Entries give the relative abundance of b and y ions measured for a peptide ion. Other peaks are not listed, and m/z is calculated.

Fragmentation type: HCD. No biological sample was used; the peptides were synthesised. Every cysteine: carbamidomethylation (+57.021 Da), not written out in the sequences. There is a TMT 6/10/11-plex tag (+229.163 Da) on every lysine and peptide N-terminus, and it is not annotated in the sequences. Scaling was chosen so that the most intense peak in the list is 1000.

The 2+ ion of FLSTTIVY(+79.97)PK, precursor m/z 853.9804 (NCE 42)
376.276,"270" "y1"
377.239,"700" "b1"
473.328,"1000" "y2"
490.323,"320" "b2"
577.355,"200" "b3"
678.402,"180" "b4"
716.358,"100" "y3"
779.450,"350" "b5"
815.427,"80" "y4"
892.534,"190" "b6"
928.511,"30" "y5"
991.603,"140" "b7"
1029.558,"10" "y6"
1217.638,"10" "y8"
1234.632,"20" "b8"

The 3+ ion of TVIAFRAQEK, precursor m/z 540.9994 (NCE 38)
331.218,"400" "b1"
376.276,"771" "y1"
430.286,"628" "b2"
430.761,"86" "y5^2"
459.292,"457" "b6^2"
494.811,"29" "b7^2"
504.295,"114" "y6^2"
505.318,"657" "y2"
539.814,"286" "y7^2"
543.370,"800" "b3"
558.840,"57" "b8^2"
596.356,"457" "y8^2"
614.407,"1000" "b4"
623.361,"229" "b9^2"
633.377,"600" "y3"
645.890,"600" "y9^2"
704.414,"743" "y4"
761.476,"229" "b5"

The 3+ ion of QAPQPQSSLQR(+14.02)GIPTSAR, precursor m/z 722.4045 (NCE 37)
175.119,"510" "y1"
246.156,"30" "y2"
266.148,"30" "y5^2"
333.188,"30" "y3"
358.229,"880" "b1"
429.266,"1000" "b2"
434.236,"20" "y4"
436.259,"30" "y8^2"
500.288,"20" "y9^2"
526.319,"50" "b3"
531.289,"270" "y5"
556.830,"30" "y10^2"
600.346,"60" "y11^2"
643.862,"50" "y12^2"
644.373,"70" "y6"
654.377,"810" "b4"
701.394,"210" "y7"
732.910,"40" "b11^2"
756.418,"260" "y14^2"
761.420,"60" "b12^2"
817.962,"140" "b13^2"
820.447,"40" "y15^2"
868.974,"710" "y16^2"
879.489,"60" "b6"
904.492,"400" "y17^2"
917.013,"30" "b15^2"
960.529,"70" "b16^2"
966.521,"50" "b7"
996.047,"140" "b17^2"
1053.553,"40" "b8"
1166.637,"20" "b9"
1294.695,"20" "b10"

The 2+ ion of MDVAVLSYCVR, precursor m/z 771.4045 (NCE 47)
175.119,"640" "y1"
274.187,"100" "y2"
361.211,"180" "b1"
434.218,"60" "y3"
476.238,"1000" "b2"
575.306,"380" "b3"
597.281,"40" "y4"
646.343,"800" "b4"
684.313,"50" "y5"
745.412,"330" "b5"
797.397,"50" "y6"
858.496,"90" "b6"
896.466,"30" "y7"
945.528,"60" "b7"
967.503,"20" "y8"
1066.571,"80" "y9"

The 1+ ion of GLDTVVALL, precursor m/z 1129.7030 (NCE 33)
245.186,"10" "y2"
287.192,"120" "b1"
400.276,"160" "b2"
515.303,"1000" "b3"
616.350,"740" "b4"
715.419,"850" "b5"
814.487,"640" "b6"
885.524,"530" "b7"
998.608,"160" "b8"

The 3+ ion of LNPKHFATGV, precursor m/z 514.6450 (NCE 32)
118.086,"20" "y1"
175.108,"60" "y2"
276.155,"110" "y3"
343.254,"30" "b1"
347.193,"30" "y4"
456.308,"950" "b4^2"
457.297,"160" "b2"
494.261,"30" "y5"
524.837,"1000" "b5^2"
543.319,"30" "y8^2"
598.371,"260" "b6^2"
600.340,"10" "y9^2"
631.320,"40" "y6"
633.890,"190" "b7^2"
684.414,"40" "b8^2"
712.924,"50" "b9^2"

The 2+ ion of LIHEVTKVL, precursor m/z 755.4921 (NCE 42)
231.170,"70" "y2"
343.254,"1000" "b1"
456.338,"570" "b2"
527.827,"50" "y7^2"
588.428,"140" "y3"
593.397,"240" "b3"
640.411,"100" "b7^2"
689.476,"230" "y4"
722.440,"440" "b4"
788.544,"220" "y5"
821.508,"190" "b5"
917.587,"190" "y6"
922.556,"80" "b6"
1054.646,"180" "y7"
1167.730,"60" "y8"

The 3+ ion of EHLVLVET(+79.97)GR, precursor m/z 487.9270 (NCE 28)
175.119,"60" "y1"
232.140,"150" "y2"
248.639,"210" "b2^2"
305.182,"790" "b3^2"
321.136,"20" "y5^2"
354.716,"790" "b4^2"
359.213,"60" "b1"
377.678,"30" "y6^2"
411.258,"340" "b5^2"
413.154,"10" "y3"
427.213,"10" "y7^2"
460.792,"30" "b6^2"
496.272,"1000" "b2"
525.313,"20" "b7^2"
542.197,"70" "y4"
609.356,"480" "b3"
641.265,"210" "y5"
708.424,"170" "b4"
754.349,"270" "y6"
821.508,"40" "b5"
853.418,"70" "y7"

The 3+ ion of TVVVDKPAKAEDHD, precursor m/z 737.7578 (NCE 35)
271.104,"275" "y2"
331.218,"300" "b1"
386.131,"75" "y3"
430.286,"250" "b2"
529.355,"275" "b3"
550.858,"300" "b6^2"
556.283,"75" "y8^2"
586.210,"100" "y5"
628.423,"150" "b4"
634.903,"50" "b8^2"
734.912,"1000" "y9^2"
743.450,"900" "b5"
792.425,"50" "y10^2"
841.959,"100" "y11^2"
891.494,"125" "y12^2"
913.571,"100" "b11^2"
941.028,"125" "y13^2"
971.085,"175" "b12^2"
1111.558,"225" "y8"

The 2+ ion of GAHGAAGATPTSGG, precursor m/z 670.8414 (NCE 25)
376.206,"50" "b7^2"
411.725,"90" "b8^2"
418.193,"1000" "y5"
462.248,"350" "b9^2"
495.288,"50" "b3"
519.241,"170" "y6"
561.299,"150" "b11^2"
604.815,"120" "b12^2"
623.346,"80" "b5"
633.325,"110" "b13^2"
694.383,"70" "b6"
718.337,"50" "y9"
822.442,"200" "b8"
923.490,"810" "b9"

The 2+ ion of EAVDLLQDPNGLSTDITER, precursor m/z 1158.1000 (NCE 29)
175.119,"73" "y1"
359.213,"98" "b1"
405.209,"24" "y3"
430.250,"98" "b2"
518.293,"146" "y4"
529.318,"122" "b3"
644.345,"342" "b4"
757.429,"146" "b5"
821.400,"49" "y7"
870.513,"146" "b6"
991.505,"24" "y9"
998.572,"98" "b7"
1113.599,"732" "b8"
1202.601,"1000" "y11"
1317.628,"98" "y12"
1445.687,"73" "y13"
1558.771,"73" "y14"
1671.855,"98" "y15"
1786.882,"49" "y16"
1797.907,"24" "b15"

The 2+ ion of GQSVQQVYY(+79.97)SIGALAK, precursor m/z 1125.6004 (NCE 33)
287.192,"140" "b1"
376.276,"1000" "y1"
415.250,"210" "b2"
447.313,"610" "y2"
502.282,"220" "b3"
560.397,"410" "y3"
601.351,"470" "b4"
631.434,"150" "y4"
688.456,"640" "y5"
729.409,"460" "b5"
801.540,"230" "y6"
857.468,"510" "b6"
888.572,"280" "y7"
956.536,"550" "b7"
1119.600,"270" "b8"
1131.601,"170" "y8"
1294.665,"300" "y9"
1393.733,"160" "y10"
1449.661,"200" "b10"
1619.767,"80" "b12"
1690.804,"110" "b13"
1803.888,"120" "b14"
1874.925,"100" "b15"

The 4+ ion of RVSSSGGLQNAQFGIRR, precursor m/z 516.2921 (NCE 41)
166.114,"20" "y2^2"
175.119,"560" "y1"
193.639,"110" "b1^2"
222.656,"10" "y3^2"
243.174,"10" "b2^2"
251.166,"40" "y4^2"
286.690,"20" "b3^2"
324.701,"80" "y5^2"
330.206,"20" "b4^2"
331.220,"20" "y2"
373.722,"30" "b5^2"
386.271,"30" "b1"
388.730,"60" "y6^2"
402.232,"120" "b6^2"
424.248,"100" "y7^2"
430.743,"1000" "b7^2"
444.304,"20" "y3"
481.270,"150" "y8^2"
487.285,"700" "b8^2"
501.326,"100" "y4"
545.299,"170" "y9^2"
551.314,"670" "b9^2"
601.841,"50" "y10^2"
608.336,"460" "b10^2"
630.017,"30" "b16^3"
630.352,"160" "y11^2"
643.854,"130" "b11^2"
648.394,"110" "y5"
658.863,"140" "y12^2"
702.379,"100" "y13^2"
707.884,"40" "b12^2"
745.895,"40" "y14^2"
776.453,"40" "y6"
781.418,"10" "b13^2"
789.411,"50" "y15^2"
803.457,"20" "b6"
838.945,"30" "y16^2"
847.490,"20" "y7"
860.479,"230" "b7"
944.521,"90" "b16^2"
961.533,"20" "y8"
973.563,"100" "b8"
1101.621,"30" "b9"

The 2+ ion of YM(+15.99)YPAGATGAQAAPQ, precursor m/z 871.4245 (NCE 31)
147.076,"140" "y1"
244.129,"1000" "y2"
315.166,"60" "y3"
393.234,"10" "b1"
540.269,"30" "b2"
703.332,"90" "b3"
928.444,"40" "b6"
999.481,"70" "b7"
1100.528,"40" "b8"
1157.550,"20" "b9"
1228.587,"50" "b10"
1356.646,"30" "b11"
1427.683,"70" "b12"
1498.720,"80" "b13"